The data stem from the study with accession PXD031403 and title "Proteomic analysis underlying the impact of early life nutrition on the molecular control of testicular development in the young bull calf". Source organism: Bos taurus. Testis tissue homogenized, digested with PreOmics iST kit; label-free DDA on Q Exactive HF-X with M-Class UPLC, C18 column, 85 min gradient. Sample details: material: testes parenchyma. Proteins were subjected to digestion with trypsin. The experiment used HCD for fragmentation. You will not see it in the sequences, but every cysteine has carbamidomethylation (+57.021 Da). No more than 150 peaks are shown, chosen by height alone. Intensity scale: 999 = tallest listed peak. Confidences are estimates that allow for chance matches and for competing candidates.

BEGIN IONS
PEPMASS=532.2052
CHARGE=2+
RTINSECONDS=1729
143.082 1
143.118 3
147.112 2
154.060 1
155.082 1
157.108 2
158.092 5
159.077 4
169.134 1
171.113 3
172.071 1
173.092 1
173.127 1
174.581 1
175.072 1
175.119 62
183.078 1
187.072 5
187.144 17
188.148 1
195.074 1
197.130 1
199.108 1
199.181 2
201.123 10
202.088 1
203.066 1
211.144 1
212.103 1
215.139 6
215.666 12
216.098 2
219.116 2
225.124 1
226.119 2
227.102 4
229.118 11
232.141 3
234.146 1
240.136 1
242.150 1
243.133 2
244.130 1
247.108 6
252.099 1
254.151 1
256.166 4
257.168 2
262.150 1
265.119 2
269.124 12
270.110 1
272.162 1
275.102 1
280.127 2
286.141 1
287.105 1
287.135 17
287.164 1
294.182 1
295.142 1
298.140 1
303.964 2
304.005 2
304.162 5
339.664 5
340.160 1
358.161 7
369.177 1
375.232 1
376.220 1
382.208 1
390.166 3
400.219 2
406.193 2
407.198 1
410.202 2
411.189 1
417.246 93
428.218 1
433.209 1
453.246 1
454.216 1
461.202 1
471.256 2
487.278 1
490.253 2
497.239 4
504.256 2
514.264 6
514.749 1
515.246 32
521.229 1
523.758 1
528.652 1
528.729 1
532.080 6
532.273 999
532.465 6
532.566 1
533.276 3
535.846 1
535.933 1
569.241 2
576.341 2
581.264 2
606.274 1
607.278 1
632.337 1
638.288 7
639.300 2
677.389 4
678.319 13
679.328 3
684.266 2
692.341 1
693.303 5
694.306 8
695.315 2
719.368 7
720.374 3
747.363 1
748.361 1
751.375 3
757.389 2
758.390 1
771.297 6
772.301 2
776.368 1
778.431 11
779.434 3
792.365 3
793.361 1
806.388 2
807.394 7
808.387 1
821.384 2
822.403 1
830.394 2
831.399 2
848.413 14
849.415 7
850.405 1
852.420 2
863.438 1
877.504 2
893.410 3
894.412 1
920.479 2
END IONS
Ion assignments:
147.112  y1
265.119  a2
275.102  b2-H2O
294.182  y2
454.216  y3
569.241  y4
684.266  y5
771.297  y6
772.301  y6 isotope
Rank 1: EYSDDCFK
Match probability: 90%
Modifications: only the fixed ones
Chemical formula: C45H62N10O18S
Calculated mass: 1062.3964 Da
Share of listed intensity explained: 1%
Bond coverage: 6 of 7
Protein: Lysosomal Pro-X carboxypeptidase (PRCP, Q2TA14)
Taxon: Bos taurus
Measured neutral mass: 1062.396 Da
Residues whose order the peaks leave open: E1-Y2
Likely interfering peptide: AAIISAEGDSK (2+, m/z 531.28): b2 143.082, y2 234.146, b3 256.166, y4 406.193, y6 606.274, y7 693.303, y8 806.388